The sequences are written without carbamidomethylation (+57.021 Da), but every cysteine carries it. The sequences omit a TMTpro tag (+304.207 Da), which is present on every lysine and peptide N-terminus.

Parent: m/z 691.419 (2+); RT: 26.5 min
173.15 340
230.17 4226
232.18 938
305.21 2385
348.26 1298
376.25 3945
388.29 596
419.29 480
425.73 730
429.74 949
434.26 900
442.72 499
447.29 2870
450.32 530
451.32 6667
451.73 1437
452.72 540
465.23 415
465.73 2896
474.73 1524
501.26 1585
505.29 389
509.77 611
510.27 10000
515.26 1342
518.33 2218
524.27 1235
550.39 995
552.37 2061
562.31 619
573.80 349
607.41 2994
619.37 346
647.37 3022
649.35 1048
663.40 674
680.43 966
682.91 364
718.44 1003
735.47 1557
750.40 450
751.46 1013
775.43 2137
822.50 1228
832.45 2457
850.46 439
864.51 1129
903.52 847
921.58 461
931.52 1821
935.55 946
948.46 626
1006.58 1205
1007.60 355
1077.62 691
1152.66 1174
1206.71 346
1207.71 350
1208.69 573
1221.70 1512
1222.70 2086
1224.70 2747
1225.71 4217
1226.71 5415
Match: AAAEQGVK, very high
Modified residues: only the fixed ones
Matched intensity: 40%
Backbone bonds with an ion: 7 of 7
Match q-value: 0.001
Precursor neutral mass: 1380.823 Da
Fragment assignments: 451.32 -> y(1)+ | 376.25 -> b(1)+ | 647.37 -> b(4)+ | 607.41 -> y(3)+ | 447.29 -> b(2)+ | 832.45 -> b(6)+ | 305.21 -> whole tag | 518.33 -> b(3)+ | 775.43 -> b(5)+ | 931.52 -> b(7)+ | 735.47 -> y(4)+ | 348.26 -> a(1)+ | 1006.58 -> y(7)+ | 864.51 -> y(5)+ | 718.44 -> y(4)-NH3+ | 550.39 -> y(2)+ | 935.55 -> y(6)+ | 903.52 -> a(7)+ | 419.29 -> a(2)+ | 682.91 -> parent-NH3++ | 619.37 -> a(4)+

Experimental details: Origin (species): Arabidopsis thaliana. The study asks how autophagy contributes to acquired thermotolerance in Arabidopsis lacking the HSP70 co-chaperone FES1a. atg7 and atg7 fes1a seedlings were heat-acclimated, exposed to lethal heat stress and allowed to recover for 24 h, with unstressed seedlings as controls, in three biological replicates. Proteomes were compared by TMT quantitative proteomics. Experimental condition: material: seedlings; medium: MS solid medium. The proteins were cleaved with trypsin. The mass spectrometer used was Q Exactive HF, with HCD as the fragmentation method.